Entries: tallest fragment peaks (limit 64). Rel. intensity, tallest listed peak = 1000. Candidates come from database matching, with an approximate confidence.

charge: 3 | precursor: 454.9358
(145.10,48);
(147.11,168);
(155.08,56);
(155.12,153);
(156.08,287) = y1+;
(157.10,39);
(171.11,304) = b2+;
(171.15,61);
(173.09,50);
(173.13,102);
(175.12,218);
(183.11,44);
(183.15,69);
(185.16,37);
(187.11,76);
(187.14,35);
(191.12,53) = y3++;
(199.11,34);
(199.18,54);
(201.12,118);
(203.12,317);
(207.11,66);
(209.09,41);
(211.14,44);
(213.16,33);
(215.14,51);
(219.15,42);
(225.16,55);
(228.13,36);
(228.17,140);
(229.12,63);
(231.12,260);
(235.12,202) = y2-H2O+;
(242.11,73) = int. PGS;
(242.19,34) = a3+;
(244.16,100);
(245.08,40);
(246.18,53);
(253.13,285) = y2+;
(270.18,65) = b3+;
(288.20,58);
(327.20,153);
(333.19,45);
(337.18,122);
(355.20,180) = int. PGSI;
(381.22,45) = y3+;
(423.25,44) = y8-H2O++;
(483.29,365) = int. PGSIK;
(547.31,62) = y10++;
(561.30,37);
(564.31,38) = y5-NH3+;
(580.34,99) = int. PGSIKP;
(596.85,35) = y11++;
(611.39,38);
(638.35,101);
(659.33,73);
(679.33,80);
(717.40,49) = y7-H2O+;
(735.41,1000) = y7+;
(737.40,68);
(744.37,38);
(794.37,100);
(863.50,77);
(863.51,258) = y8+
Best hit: GLVMVKPGSIKPH
How sure: firm
Competing matches: none
Elemental formula: C62H107N17O15S
Calculated mass: 1361.7853 Da
Precursor mass error: +0.2 ppm
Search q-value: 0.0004
Observed mass: 1361.786 Da
Termini: one end was not made by the enzyme
Residues the ladder does not order: G1-L2, M4-V5, P7-I10

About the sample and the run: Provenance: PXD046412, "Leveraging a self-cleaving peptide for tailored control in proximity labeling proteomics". The material is from Homo sapiens. The study tests a T2A self-cleaving peptide and a non-cleavable mutant as matched controls for TurboID proximity labeling, so that the protein of interest is present in both experimental and control setups. It is applied to find interactors of the glucocorticoid receptor and the SARS-CoV-2 nucleocapsid and NSP7 proteins in doxycycline-inducible human cells. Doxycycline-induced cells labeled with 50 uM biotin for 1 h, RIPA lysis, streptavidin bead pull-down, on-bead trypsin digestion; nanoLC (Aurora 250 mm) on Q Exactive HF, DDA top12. Enzyme used for proteolysis: trypsin. Analysis was carried out on Q Exactive HF. Charge deconvolution was applied to those fragments whose charge was readable.